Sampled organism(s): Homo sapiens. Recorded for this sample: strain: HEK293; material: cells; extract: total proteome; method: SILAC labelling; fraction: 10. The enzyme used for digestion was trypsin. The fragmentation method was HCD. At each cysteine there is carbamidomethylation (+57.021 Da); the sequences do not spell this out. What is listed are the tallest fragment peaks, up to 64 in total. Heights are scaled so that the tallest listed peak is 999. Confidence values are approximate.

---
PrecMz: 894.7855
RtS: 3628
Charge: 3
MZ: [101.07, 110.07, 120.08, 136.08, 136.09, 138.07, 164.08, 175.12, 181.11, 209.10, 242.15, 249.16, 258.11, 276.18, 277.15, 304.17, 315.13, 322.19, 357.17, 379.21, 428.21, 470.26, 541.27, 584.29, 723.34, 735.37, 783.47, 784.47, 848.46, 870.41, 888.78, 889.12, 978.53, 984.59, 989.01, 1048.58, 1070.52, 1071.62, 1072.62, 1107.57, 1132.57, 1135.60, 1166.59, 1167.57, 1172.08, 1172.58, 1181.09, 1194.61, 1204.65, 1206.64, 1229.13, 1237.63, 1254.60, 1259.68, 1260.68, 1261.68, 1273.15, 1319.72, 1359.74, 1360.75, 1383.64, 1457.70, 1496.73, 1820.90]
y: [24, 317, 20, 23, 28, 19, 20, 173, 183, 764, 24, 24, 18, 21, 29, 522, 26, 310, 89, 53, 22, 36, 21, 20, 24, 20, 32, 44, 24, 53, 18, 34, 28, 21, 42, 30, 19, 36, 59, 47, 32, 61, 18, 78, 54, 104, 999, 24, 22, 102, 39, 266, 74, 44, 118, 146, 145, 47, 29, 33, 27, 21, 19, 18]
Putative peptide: HAIPSAERGPGLLESPSIFNFTADR (high, 99%)
Formula: C119H184N34O37; Error: -8.0 ppm; Explained intensity: 75%; Protein's organism: Homo sapiens; Observed mass: 2681.335 Da
Labelled peaks: imm H 110.07, imm F 120.08, y1 175.12, a2 181.11, b2 209.10, b3-H2O 304.17, b3 322.19, internal-PSAER 541.27, y10++ 584.29, y6 723.34, y7 870.41, prec-H2O+++ 888.78, prec-NH3+++ 889.12, y18++ 989.01, y9 1070.52, y21++ 1132.57, y10 1167.57, y22-H2O++ 1172.08, y22-NH3++ 1172.58, y22++ 1181.09, y23-NH3++ 1229.13, y23++ 1237.63, y11 1254.60, y24++ 1273.15, y12 1383.64, y13 1496.73, y17 1820.90